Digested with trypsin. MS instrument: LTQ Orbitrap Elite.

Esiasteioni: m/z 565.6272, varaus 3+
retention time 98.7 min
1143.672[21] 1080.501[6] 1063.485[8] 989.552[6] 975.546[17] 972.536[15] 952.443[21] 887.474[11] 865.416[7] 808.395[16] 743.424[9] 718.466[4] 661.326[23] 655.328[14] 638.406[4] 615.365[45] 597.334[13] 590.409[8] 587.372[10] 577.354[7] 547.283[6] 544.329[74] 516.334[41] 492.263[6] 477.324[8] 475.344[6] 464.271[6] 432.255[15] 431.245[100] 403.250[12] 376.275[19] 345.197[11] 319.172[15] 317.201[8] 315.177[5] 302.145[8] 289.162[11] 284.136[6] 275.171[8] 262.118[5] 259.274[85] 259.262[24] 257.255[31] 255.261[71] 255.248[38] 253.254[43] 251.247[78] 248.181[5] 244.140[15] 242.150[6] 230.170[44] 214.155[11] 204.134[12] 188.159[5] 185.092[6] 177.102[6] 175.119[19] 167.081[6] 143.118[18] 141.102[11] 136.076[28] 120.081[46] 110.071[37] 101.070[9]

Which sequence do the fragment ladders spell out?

A neutral mass of 1693.860 Da follows from the precursor at m/z 565.6272 with charge 3+.

y series from the C-terminal end, starting value H2O + H+ (19.018):
y1 175.119: +156.101 = R
y3 319.172: +144.053 = possibly G + S (order not shown)
y4 432.255: +113.083 = L/I
y5 547.283: +115.028 = D
y6 661.326: +114.043 = N
y7 808.395: +147.069 = F
y8 865.416: +57.021 = G
y9 952.443: +87.027 = S
y10 1080.501: +128.058 = Q
Intact peptide (MH+) less the final y ion: 614.37 = a stretch that the mass alone does not identify

b series | from N-terminus | start H+ (1.007):
b1 317.201: +316.194 = S with the terminal +229.16
b2 431.245: +114.044 = N
b3 544.329: +113.084 = L/I
b4 615.365: +71.036 = A
b5 743.424: +128.059 = Q
b7 887.474: +144.050 = possibly G + S (order not shown)

From these steps alone: (+229.16)-SNLAQSGFNDL[144.053 Da]R. Mass does not tell L from I, so L stands for either.

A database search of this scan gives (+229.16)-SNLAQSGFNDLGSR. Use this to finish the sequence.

144.053 Da is GS, whose residues add up to 144.053.
The peptide's calculated mass is 1693.859 Da.

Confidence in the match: secure, 99%
What each peak is: 431.25 is b_2, 544.33 is b_3, 120.08 is Imm-F, 615.37 is b_4, 230.17 is tag ion, 516.33 is a_3, 661.33 is y_6, 952.44 is y_9, 175.12 is y_1, 808.40 is y_7, 432.26 is y_4, 319.17 is y_3, 244.14 is y_2-H2O, 403.25 is a_2, 887.47 is b_7, 587.37 is a_4, 743.42 is b_5, 101.07 is Imm-Q, 317.20 is b_1, 302.15 is y_3-NH3, 1063.49 is y_10-NH3, 865.42 is y_8, 547.28 is y_5, 1080.50 is y_10